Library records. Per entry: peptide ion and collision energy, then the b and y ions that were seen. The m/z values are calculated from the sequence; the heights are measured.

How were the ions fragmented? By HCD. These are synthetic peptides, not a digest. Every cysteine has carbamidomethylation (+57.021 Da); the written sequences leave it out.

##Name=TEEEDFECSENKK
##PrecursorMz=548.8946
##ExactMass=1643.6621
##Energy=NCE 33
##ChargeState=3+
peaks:
147.1128: I = 17 (y1); 231.0975: I = 95 (b2); 275.2078: I = 8 (y2); 303.1663: I = 3 (y5++); 360.1401: I = 7 (b3)
383.1816: I = 15 (y6++); 389.2507: I = 16 (y3); 447.7029: I = 7 (y7++); 489.1827: I = 2 (b4); 518.2933: I = 8 (y4)
521.2371: I = 38 (y8++); 578.7506: I = 41 (y9++); 604.2097: I = 11 (b5); 605.3253: I = 35 (y5); 643.2719: I = 40 (y10++)
707.7932: I = 100 (y11++); 751.2781: I = 3 (b6); 765.3560: I = 51 (y6); 772.3145: I = 24 (y12++); 894.3986: I = 27 (y7)
1041.4669: I = 15 (y8); 1156.4939: I = 14 (y9); 1285.5365: I = 3 (y10)

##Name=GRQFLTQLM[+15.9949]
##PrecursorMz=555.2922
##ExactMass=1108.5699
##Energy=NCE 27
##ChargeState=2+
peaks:
166.0532: I = 81 (y1); 214.1299: I = 3 (b2); 279.1373: I = 66 (y2); 301.6741: I = 1 (b5++); 342.1884: I = 2 (b3)
352.1979: I = 2 (b6++); 416.2272: I = 11 (b7++); 472.7693: I = 7 (b8++); 489.2568: I = 10 (b4); 508.2436: I = 13 (y4)
602.3409: I = 45 (b5); 621.3276: I = 2 (y5); 703.3886: I = 24 (b6); 768.3961: I = 1 (y6); 831.4471: I = 100 (b7)
944.5312: I = 55 (b8)

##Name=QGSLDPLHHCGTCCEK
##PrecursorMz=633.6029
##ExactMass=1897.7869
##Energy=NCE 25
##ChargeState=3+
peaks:
147.1128: I = 3 (y1); 186.0873: I = 6 (b2); 273.1194: I = 2 (b3); 501.2303: I = 2 (b5); 526.1913: I = 9 (y8++)
594.7208: I = 8 (y9++); 596.2167: I = 2 (y4); 601.7722: I = 6 (b11++); 699.7892: I = 100 (y11++); 754.2858: I = 3 (y6)
757.3027: I = 30 (y12++); 813.8447: I = 9 (y13++); 857.3607: I = 19 (y14++); 885.8715: I = 12 (y15++); 914.3165: I = 3 (y7)
1051.3754: I = 3 (y8)

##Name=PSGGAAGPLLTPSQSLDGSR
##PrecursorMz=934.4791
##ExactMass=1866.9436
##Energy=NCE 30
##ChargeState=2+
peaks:
175.1190: I = 5 (y1); 185.0921: I = 8 (b2); 242.1135: I = 7 (b3); 262.1510: I = 2 (y2); 299.1350: I = 14 (b4)
319.1725: I = 46 (y3); 370.1721: I = 29 (b5); 434.1994: I = 5 (y4); 441.2092: I = 31 (b6); 498.2307: I = 19 (b7)
547.2834: I = 3 (y5); 595.2834: I = 4 (b8); 634.3155: I = 8 (y6); 685.8674: I = 6 (y13++); 708.3675: I = 18 (b9)
714.3781: I = 3 (y14++); 762.3741: I = 2 (y7); 821.4516: I = 18 (b10); 842.4366: I = 1 (y18++); 849.4061: I = 5 (y8)
885.9527: I = 1 (y19++); 922.4993: I = 13 (b11); 946.4589: I = 100 (y9); 1047.5065: I = 71 (y10); 1160.5906: I = 27 (y11)
1234.6426: I = 1 (b14); 1273.6747: I = 6 (y12); 1370.7274: I = 50 (y13); 1427.7489: I = 53 (y14); 1498.7860: I = 24 (y15)
1549.7856: I = 2 (b17); 1569.8231: I = 3 (y16); 1626.8446: I = 2 (y17); 1683.8661: I = 2 (y18); 1770.8981: I = 1 (y19)

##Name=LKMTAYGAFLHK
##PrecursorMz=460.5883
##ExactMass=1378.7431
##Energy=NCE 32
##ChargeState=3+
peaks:
147.1128: I = 29 (y1); 199.1315: I = 2 (y3++); 242.1863: I = 17 (b2); 272.6657: I = 18 (y4++); 284.1717: I = 68 (y2)
308.1843: I = 11 (y5++); 336.6950: I = 22 (y6++); 373.2268: I = 6 (b3); 383.2018: I = 3 (b7++); 397.2558: I = 29 (y3)
418.2267: I = 24 (y7++); 453.7452: I = 9 (y8++); 474.2745: I = 5 (b4); 504.2691: I = 13 (y9++); 544.3242: I = 48 (y4)
545.3116: I = 44 (b5); 569.7893: I = 14 (y10++); 615.3613: I = 24 (y5); 633.8368: I = 20 (y11++); 672.3828: I = 100 (y6)
708.3749: I = 5 (b6); 765.3964: I = 9 (b7); 835.4461: I = 32 (y7); 836.4335: I = 17 (b8); 906.4832: I = 22 (y8)
983.5019: I = 5 (b9); 1007.5309: I = 15 (y9); 1138.5714: I = 3 (y10)

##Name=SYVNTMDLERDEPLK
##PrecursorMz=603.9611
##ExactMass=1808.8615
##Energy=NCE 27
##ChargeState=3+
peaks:
147.1128: I = 4 (y1); 251.1026: I = 29 (b2); 260.1969: I = 1 (y2); 350.1711: I = 4 (b3); 357.2496: I = 6 (y3)
464.2140: I = 1 (b4); 486.2922: I = 4 (y4); 500.2771: I = 2 (y8++); 557.7906: I = 2 (y9++); 565.2617: I = 1 (b5)
623.3108: I = 7 (y10++); 673.8347: I = 16 (y11++); 730.8561: I = 67 (y12++); 757.4203: I = 1 (y6); 780.3903: I = 100 (y13++)
861.9220: I = 3 (y14++); 886.4629: I = 1 (y7); 999.5469: I = 1 (y8); 1114.5739: I = 1 (y9); 1245.6144: I = 1 (y10)
1346.6620: I = 1 (y11)

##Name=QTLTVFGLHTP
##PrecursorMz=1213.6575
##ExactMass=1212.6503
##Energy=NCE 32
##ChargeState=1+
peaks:
354.1772: I = 50 (y3); 444.2453: I = 33 (b4); 690.3821: I = 30 (b6); 997.5466: I = 72 (b9); 1098.5942: I = 100 (b10)

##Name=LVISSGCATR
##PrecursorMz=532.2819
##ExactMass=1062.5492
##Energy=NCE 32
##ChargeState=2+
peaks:
175.1190: I = 4 (y1); 213.1598: I = 54 (b2); 276.1666: I = 1 (y2); 326.1476: I = 1 (y6++); 326.2438: I = 3 (b3)
347.2037: I = 2 (y3); 369.6636: I = 1 (y7++); 413.2758: I = 1 (b4); 426.2056: I = 2 (y8++); 507.2344: I = 3 (y4)
564.2559: I = 14 (y5); 651.2879: I = 32 (y6); 738.3199: I = 90 (y7); 788.3971: I = 1 (b8); 851.4040: I = 100 (y8)
889.4448: I = 1 (b9); 950.4724: I = 6 (y9)

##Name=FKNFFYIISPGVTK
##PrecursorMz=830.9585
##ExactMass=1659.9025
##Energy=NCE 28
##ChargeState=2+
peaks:
147.1128: I = 10 (y1); 248.1605: I = 35 (y2); 276.1707: I = 78 (b2); 347.2289: I = 3 (y3); 390.2136: I = 45 (b3)
404.2504: I = 5 (y4); 501.3031: I = 100 (y5); 537.2820: I = 31 (b4); 588.3351: I = 89 (y6); 684.3504: I = 26 (b5)
693.3768: I = 2 (y12++); 701.4192: I = 50 (y7); 757.4243: I = 24 (y13++); 814.5033: I = 50 (y8); 847.4138: I = 18 (b6)
960.4978: I = 18 (b7); 977.5666: I = 82 (y9); 1073.5819: I = 15 (b8); 1124.6350: I = 58 (y10); 1160.6139: I = 10 (b9)
1271.7035: I = 33 (y11); 1314.6881: I = 1 (b11); 1385.7463: I = 62 (y12); 1413.7566: I = 5 (b12); 1514.8042: I = 1 (b13)

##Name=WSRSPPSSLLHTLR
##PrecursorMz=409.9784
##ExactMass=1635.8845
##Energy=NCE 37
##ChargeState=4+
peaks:
175.1190: I = 48 (y1); 215.6135: I = 1 (b3++); 259.1295: I = 1 (b4++); 263.6584: I = 39 (y4++); 274.1186: I = 1 (b2)
288.2030: I = 18 (y2); 307.6559: I = 9 (b5++); 320.2005: I = 9 (y5++); 374.2206: I = 1 (y10+++); 376.7425: I = 2 (y6++)
389.2507: I = 75 (y3); 420.2585: I = 4 (y7++); 430.2197: I = 13 (b3); 455.2650: I = 1 (y12+++); 463.7745: I = 5 (y8++)
484.2757: I = 2 (y13+++); 512.3009: I = 3 (y9++); 517.2518: I = 14 (b4); 526.3096: I = 100 (y4); 560.8273: I = 2 (y10++)
604.3433: I = 2 (y11++); 639.3937: I = 48 (y5); 752.4777: I = 12 (y6); 839.5098: I = 12 (y7); 885.4213: I = 1 (b8)
926.5418: I = 20 (y8); 1023.5945: I = 4 (y9)

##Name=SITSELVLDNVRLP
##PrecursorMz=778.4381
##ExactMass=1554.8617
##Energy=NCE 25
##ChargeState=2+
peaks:
116.0706: I = 22 (y1); 201.1234: I = 22 (b2); 229.1547: I = 24 (y2); 302.1711: I = 17 (b3); 385.2558: I = 39 (y3)
389.2031: I = 3 (b4); 463.2769: I = 1 (y8++); 484.3242: I = 12 (y4); 518.2457: I = 19 (b5); 519.8190: I = 1 (y9++)
584.3402: I = 1 (y10++); 598.3671: I = 24 (y5); 627.8563: I = 1 (y11++); 631.3297: I = 25 (b6); 664.3644: I = 24 (b12++)
678.3801: I = 7 (y12++); 713.3940: I = 70 (y6); 720.9065: I = 8 (b13++); 730.3981: I = 23 (b7); 826.4781: I = 100 (y7)
843.4822: I = 7 (b8); 925.5466: I = 61 (y8); 958.5092: I = 3 (b9); 1038.6306: I = 35 (y9); 1072.5521: I = 3 (b10)
1167.6732: I = 9 (y10); 1171.6205: I = 8 (b11); 1254.7052: I = 10 (y11); 1327.7216: I = 16 (b12); 1355.7529: I = 11 (y12)
1440.8057: I = 11 (b13)

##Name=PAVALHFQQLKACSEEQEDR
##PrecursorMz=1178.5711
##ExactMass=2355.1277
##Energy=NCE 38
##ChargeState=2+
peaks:
169.0972: I = 49 (b2); 175.1190: I = 54 (y1); 268.1656: I = 79 (b3); 290.1459: I = 10 (y2); 339.2027: I = 100 (b4)
452.2867: I = 36 (b5); 547.2471: I = 25 (y4); 589.3456: I = 60 (b6); 676.2897: I = 20 (y5); 736.4141: I = 26 (b7)
864.4727: I = 17 (b8); 884.4020: I = 7 (y14++); 892.3643: I = 10 (y7); 952.9314: I = 34 (y15++); 992.5312: I = 19 (b9)
1052.3949: I = 40 (y8); 1123.4320: I = 69 (y9); 1251.5270: I = 42 (y10); 1364.6111: I = 30 (y11); 1492.6697: I = 9 (y12)
1620.7283: I = 9 (y13); 1767.7966: I = 9 (y14)